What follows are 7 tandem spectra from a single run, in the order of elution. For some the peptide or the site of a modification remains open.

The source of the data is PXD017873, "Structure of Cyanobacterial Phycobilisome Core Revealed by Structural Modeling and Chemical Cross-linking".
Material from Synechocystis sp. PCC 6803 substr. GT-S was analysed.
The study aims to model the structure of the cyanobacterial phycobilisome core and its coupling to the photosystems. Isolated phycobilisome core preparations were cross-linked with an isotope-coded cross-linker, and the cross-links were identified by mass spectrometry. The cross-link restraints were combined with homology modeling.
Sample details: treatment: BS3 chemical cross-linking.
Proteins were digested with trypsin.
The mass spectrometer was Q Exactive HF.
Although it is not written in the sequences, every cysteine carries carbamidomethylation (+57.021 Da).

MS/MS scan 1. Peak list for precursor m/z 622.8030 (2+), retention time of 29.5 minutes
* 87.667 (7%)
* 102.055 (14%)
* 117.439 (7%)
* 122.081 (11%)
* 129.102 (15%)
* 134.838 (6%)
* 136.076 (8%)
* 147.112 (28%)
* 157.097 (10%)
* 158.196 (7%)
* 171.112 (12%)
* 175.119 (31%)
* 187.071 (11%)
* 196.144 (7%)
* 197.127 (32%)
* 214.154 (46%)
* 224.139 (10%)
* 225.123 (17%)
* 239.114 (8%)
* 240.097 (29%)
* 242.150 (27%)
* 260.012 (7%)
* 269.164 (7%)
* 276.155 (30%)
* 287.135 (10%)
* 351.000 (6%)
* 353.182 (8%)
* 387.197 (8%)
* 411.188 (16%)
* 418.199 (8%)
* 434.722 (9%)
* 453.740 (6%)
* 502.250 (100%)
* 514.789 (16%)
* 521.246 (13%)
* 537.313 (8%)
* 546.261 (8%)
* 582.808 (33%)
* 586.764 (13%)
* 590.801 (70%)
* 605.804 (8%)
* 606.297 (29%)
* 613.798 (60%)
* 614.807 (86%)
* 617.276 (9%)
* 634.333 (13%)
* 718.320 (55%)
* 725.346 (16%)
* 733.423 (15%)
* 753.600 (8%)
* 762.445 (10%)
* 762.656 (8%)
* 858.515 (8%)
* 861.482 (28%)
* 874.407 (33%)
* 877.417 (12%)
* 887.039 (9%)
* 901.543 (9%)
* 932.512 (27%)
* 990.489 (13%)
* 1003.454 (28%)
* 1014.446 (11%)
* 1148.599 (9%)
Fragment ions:
* 147.11 = y1
* 276.16 = y2
* 502.25 = y4
* 617.28 = y5
* 718.32 = y6
* 874.41 = y8
* 1003.45 = y9
* 242.15 = b2
* 129.10 = y1-H2O
* 224.14 = b2-H2O
* 225.12 = b2-NH3
* 353.18 = b3-H2O
* 411.19 = b4-NH3
* 725.35 = b7-H2O
* 214.15 = a2
* 613.80 = p-H2O(2+)
* 102.06 = imm. E
Likeliest peptide: QLEGVTDPEEK
Certainty: high, 99%
PTMs: none | Backbone bonds with an ion: 7 of 10 | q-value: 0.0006 | Observed mass: 1243.591 Da | Residues the ladder does not order: Q1-L2, G4-V5, P8-E9

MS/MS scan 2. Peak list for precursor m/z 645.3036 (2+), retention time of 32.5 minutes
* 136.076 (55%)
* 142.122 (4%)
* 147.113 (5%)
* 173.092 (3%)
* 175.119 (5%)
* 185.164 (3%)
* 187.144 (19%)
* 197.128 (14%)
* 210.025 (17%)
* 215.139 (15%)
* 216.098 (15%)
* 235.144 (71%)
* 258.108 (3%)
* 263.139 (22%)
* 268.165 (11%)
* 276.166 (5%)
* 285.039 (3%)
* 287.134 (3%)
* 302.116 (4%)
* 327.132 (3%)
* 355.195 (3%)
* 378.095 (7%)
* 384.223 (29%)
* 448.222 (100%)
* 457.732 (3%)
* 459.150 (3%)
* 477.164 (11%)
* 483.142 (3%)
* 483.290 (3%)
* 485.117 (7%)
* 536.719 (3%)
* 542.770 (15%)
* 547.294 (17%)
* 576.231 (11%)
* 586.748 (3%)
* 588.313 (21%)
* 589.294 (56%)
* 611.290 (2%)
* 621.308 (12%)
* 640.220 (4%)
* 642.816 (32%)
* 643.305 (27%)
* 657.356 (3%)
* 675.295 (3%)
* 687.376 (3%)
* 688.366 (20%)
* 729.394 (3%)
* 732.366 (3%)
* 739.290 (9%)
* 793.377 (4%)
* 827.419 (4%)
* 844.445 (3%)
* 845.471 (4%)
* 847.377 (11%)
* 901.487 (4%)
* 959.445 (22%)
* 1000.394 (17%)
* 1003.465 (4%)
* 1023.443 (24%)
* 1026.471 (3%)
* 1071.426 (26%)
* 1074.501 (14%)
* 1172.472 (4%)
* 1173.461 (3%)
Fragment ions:
* 147.11 = y1
* 732.37 = y6
* 847.38 = y7
* 1003.47 = y9
* 1074.50 = y10
* 216.10 = b2
* 287.13 = b3
* 327.13 = b4-NH3
* 136.08 = imm. Y
Likeliest peptide: TNAGVDYTSAYK
Certainty: fairly high, 90%
PTMs: none | Backbone bonds with an ion: 5 of 11 | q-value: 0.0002 | Observed mass: 1288.593 Da | Residues the ladder does not order: T1-N2, G4-V5, Y7-Y11

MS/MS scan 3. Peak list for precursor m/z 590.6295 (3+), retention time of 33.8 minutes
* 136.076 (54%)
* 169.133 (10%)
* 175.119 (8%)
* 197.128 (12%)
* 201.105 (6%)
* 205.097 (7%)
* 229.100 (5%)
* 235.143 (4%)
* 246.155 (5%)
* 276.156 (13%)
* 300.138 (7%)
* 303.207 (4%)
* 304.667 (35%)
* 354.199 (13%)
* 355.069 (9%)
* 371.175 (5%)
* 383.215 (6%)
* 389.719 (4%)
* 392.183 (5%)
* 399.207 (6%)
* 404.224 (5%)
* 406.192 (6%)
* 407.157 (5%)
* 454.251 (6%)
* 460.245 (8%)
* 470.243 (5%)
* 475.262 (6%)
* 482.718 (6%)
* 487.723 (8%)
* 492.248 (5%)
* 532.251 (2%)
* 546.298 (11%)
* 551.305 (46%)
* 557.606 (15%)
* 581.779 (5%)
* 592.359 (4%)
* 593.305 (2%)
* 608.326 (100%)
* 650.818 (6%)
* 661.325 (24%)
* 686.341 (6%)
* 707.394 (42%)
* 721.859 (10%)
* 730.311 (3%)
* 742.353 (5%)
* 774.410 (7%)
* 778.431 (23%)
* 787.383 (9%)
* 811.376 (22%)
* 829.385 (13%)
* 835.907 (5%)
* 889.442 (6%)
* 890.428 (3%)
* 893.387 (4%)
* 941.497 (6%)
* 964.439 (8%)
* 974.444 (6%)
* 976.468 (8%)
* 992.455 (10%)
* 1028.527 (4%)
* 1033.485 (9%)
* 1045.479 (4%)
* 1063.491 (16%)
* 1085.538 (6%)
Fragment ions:
* 175.12 = y1
* 246.16 = y2
* 383.22 = y3
* 454.25 = y4
* 551.31 = y5
* 276.16 = y5(2+)
* 608.33 = y6
* 304.67 = y6(2+)
* 707.39 = y7
* 354.20 = y7(2+)
* 778.43 = y8
* 389.72 = y8(2+)
* 941.50 = y9
* 1028.53 = y10
* 1085.54 = y11
* 650.82 = y13(2+)
* 686.34 = y14(2+)
* 721.86 = y15(2+)
* 787.38 = y16(2+)
* 835.91 = y17(2+)
* 557.61 = y17(3+)
* 197.13 = b2
* 399.21 = b4
* 470.24 = b5
* 742.35 = b8
* 829.39 = b9
* 992.46 = b10
* 1063.49 = b11
* 811.38 = b9-H2O
* 974.44 = b10-H2O
* 1045.48 = b11-H2O
* 169.13 = a2
* 201.11 = internal-PM-CO
* 229.10 = internal-PM
* 300.14 = internal-PMA
* 371.18 = internal-PMAA
* 136.08 = imm. Y
Likeliest peptide: VPMAASQGSYAVGPAHAR
Certainty: high, 99%
PTMs: none | Backbone bonds with an ion: 16 of 17 | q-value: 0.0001 | Observed mass: 1768.867 Da | Residues the ladder does not order: S6-Q7

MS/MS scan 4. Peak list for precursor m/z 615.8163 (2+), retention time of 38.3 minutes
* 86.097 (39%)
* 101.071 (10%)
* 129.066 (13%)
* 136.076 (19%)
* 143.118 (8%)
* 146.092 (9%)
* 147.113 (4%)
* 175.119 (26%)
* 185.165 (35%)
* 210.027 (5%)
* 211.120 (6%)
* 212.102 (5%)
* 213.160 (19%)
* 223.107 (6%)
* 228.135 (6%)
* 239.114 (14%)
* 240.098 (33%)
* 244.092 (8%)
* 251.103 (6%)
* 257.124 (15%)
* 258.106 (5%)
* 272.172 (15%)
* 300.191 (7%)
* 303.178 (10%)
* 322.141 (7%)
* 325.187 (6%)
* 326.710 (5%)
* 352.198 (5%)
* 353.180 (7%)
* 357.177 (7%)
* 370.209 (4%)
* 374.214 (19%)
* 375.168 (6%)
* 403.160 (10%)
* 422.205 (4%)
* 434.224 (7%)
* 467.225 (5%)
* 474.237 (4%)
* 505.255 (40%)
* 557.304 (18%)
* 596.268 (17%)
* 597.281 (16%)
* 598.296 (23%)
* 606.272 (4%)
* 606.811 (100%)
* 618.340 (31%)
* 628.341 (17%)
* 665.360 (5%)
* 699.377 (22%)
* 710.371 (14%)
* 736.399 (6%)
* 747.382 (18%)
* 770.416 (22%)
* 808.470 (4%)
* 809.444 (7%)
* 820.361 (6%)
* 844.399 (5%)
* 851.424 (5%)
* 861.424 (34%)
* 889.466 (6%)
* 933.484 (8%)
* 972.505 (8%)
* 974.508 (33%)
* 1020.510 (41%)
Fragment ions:
* 175.12 = y1
* 303.18 = y2
* 374.21 = y3
* 505.26 = y4
* 618.34 = y5
* 747.38 = y6
* 861.42 = y7
* 974.51 = y8
* 257.12 = b2
* 370.21 = b3
* 844.40 = y7-NH3
* 239.11 = b2-H2O
* 240.10 = b2-NH3
* 352.20 = b3-H2O
* 353.18 = b3-NH3
* 467.23 = b4-NH3
* 596.27 = b5-NH3
* 101.07 = a1
* 606.81 = p-H2O(2+)
* 228.14 = internal-LN
* 244.09 = internal-NE
* 357.18 = internal-LNE
* 86.10 = imm. L/I
Likeliest peptide: QQLNEIMAQR
Certainty: high, 99%
PTMs: none | Backbone bonds with an ion: 8 of 9 | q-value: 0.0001 | Observed mass: 1229.618 Da | Residues the ladder does not order: none

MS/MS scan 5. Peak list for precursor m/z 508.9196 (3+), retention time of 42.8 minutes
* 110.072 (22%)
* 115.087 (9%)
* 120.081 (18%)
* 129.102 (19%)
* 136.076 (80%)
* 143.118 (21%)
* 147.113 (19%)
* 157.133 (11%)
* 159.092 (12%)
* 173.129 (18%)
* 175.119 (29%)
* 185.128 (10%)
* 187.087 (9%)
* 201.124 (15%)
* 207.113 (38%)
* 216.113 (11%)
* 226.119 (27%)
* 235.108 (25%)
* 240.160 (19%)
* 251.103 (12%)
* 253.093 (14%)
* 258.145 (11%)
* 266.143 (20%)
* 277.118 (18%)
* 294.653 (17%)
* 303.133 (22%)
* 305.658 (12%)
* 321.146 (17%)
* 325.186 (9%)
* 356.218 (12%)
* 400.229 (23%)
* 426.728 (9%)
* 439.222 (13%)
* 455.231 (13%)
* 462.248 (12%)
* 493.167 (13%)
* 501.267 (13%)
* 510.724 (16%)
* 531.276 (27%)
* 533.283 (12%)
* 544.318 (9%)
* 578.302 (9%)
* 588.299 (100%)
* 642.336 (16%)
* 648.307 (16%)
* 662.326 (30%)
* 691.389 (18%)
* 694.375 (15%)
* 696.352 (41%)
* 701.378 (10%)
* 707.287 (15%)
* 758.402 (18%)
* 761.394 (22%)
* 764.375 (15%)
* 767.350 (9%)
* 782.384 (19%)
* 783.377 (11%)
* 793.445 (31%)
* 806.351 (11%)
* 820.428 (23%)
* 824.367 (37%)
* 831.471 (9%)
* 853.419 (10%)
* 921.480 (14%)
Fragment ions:
* 147.11 = y1
* 531.28 = y5
* 266.14 = y5(2+)
* 588.30 = y6
* 294.65 = y6(2+)
* 701.38 = y7
* 758.40 = y8
* 767.35 = b7
* 824.37 = b8
* 129.10 = y1-H2O
* 201.12 = y2-NH3
* 806.35 = b8-H2O
* 216.11 = a2
* 325.19 = internal-GIGP
* 110.07 = imm. H
* 159.09 = imm. W
Likeliest peptide: GWGHSIEGIGPDTAK
Certainty: fairly high, 90%
PTMs: none | Backbone bonds with an ion: 5 of 14 | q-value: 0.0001 | Observed mass: 1523.737 Da | Residues the ladder does not order: G1-E7, P11-A14

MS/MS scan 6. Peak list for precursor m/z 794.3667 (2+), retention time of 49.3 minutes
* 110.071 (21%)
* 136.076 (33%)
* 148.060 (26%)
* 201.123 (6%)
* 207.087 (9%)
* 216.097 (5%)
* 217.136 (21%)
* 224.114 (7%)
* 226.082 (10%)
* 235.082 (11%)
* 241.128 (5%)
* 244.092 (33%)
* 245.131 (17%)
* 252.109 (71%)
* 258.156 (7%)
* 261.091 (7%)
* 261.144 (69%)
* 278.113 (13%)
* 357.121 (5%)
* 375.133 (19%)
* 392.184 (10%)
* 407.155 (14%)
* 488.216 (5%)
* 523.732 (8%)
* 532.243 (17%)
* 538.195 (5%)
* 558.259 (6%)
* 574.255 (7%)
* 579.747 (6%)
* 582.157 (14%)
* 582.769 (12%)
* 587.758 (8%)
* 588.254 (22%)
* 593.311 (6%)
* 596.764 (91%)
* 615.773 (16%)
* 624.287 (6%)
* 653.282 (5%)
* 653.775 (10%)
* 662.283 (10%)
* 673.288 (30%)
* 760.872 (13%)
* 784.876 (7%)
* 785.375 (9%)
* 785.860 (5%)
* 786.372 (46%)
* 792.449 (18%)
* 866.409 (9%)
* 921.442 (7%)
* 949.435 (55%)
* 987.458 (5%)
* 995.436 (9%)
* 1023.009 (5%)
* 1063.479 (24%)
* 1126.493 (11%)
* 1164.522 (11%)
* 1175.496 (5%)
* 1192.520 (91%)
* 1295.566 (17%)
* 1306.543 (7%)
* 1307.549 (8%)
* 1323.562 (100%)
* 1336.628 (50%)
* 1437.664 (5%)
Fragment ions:
* 593.31 = y5
* 1126.49 = y10
* 1336.63 = y12
* 252.11 = b2
* 235.08 = b2-NH3
* 224.11 = a2
* 785.86 = p-NH3(2+)
* 110.07 = imm. H
Likeliest peptide: HNPIMTDADMAMIK
Certainty: low, 60%
Observed mass: 1586.719 Da

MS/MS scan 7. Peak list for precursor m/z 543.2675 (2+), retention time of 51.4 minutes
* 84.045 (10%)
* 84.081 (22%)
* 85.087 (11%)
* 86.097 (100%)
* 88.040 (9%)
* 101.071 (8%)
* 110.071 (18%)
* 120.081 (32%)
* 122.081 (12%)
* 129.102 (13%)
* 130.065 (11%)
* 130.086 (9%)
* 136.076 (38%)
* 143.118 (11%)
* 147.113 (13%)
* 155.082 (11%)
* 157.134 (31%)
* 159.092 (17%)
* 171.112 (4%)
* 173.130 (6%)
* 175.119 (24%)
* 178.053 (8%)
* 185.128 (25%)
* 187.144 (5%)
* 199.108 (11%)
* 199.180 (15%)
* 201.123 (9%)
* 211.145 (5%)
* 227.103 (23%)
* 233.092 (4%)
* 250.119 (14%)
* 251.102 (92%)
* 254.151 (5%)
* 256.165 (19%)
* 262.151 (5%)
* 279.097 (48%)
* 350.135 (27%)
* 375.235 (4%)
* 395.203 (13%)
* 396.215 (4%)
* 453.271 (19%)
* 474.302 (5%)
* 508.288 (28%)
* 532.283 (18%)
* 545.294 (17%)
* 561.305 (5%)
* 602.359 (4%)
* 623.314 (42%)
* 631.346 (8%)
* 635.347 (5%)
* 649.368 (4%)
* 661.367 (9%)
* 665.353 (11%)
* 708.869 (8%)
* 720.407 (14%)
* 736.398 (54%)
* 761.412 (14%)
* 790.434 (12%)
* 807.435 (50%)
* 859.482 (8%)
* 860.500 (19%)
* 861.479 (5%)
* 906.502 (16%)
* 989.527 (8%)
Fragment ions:
* 175.12 = y1
* 395.20 = y3
* 508.29 = y4
* 623.31 = y5
* 736.40 = y6
* 807.44 = y7
* 279.10 = b2
* 350.14 = b3
* 88.04 = a1
* 251.10 = a2
* 143.12 = internal-IG-CO
* 157.13 = internal-AL-CO
* 171.11 = internal-IG
* 185.13 = internal-AL
* 86.10 = imm. L/I
* 136.08 = imm. Y
Likeliest peptide: DYALDIGYR
Certainty: high, 99%
PTMs: none | Backbone bonds with an ion: 6 of 8 | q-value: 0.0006 | Observed mass: 1084.520 Da | Residues the ladder does not order: D1-Y2, G7-Y8